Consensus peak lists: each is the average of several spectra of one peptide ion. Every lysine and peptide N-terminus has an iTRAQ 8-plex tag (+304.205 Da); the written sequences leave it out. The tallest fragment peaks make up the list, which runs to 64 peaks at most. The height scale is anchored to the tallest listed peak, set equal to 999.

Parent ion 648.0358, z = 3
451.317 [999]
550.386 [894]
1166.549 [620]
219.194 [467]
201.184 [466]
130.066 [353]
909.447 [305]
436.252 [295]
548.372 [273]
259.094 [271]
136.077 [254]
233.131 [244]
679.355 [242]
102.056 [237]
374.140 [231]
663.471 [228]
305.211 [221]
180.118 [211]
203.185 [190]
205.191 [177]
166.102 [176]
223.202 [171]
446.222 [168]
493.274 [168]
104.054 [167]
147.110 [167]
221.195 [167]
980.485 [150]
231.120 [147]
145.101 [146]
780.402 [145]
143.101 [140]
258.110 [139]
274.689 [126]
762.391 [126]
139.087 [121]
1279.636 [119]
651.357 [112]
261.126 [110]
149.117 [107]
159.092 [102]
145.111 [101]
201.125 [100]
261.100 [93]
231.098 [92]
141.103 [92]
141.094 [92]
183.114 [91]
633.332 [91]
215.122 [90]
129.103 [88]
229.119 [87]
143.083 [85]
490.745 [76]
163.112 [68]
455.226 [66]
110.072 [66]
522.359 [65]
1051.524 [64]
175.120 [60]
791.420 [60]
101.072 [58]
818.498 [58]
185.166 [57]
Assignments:
y1 451.317
y2 550.386
y3 663.471
b1 436.252
b2 493.274
b3 679.355
b4 780.402
b5 909.447
b6 980.485
b7 1051.524
b8 1166.549
b9 1279.636
b4-H2O 762.391
a3 651.357
internal AAD 258.110
immonium E 102.056
immonium M 104.054
immonium W 159.092
tag ion 305.211
Hits:
1. MGWTEAADLIVK (0.99)
Mods: only the fixed ones; Theoretical neutral mass: 1941.0855 Da; Cleavages seen: 11 of 11; From protein: Isocitrate dehydrogenase [NADP] (icd, P08200); Location: 367-378; Species: Escherichia coli

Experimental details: Sampled organism(s): Escherichia coli. Fragmentation | HCD.